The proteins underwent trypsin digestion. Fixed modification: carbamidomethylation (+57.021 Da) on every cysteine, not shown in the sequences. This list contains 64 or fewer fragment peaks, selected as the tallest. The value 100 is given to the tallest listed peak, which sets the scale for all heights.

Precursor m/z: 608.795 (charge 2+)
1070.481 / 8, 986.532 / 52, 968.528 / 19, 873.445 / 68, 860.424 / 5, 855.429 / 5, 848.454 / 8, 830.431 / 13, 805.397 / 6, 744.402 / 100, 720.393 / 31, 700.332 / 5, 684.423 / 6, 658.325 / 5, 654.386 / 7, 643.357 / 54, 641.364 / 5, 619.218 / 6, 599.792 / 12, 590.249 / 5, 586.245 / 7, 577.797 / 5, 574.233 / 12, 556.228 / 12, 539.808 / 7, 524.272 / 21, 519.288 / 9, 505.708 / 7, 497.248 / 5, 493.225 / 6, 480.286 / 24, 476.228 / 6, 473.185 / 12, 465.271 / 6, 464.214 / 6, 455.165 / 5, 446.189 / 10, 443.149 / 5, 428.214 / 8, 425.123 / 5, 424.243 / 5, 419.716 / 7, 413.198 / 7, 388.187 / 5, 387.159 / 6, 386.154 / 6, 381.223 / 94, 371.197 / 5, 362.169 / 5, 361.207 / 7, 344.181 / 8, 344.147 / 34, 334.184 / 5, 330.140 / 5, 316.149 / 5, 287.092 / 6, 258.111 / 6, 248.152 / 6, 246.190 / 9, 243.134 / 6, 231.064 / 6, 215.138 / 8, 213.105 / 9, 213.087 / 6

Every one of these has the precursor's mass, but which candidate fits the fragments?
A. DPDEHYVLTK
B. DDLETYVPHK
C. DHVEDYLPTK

DDLETYVPHK, candidate B.

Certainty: confident, 99%
Peak identities: internal-LE-CO (215.138), b2+ (231.064), internal-LE (243.134), a3+ (316.149), internal-VPH (334.184), b3+ (344.147), internal-LET (344.181), y3+ (381.223), y7-H2O++ (428.214), b4+ (473.185), y4+ (480.286), internal-ETYV (493.225), internal-YVPH (497.248), b5-H2O+ (556.228), b5+ (574.233), precursor-H2O++ (599.792), y5+ (643.357), y6+ (744.402), y7-H2O+ (855.429), y7+ (873.445), y8-H2O+ (968.528), y8+ (986.532), b9+ (1070.481)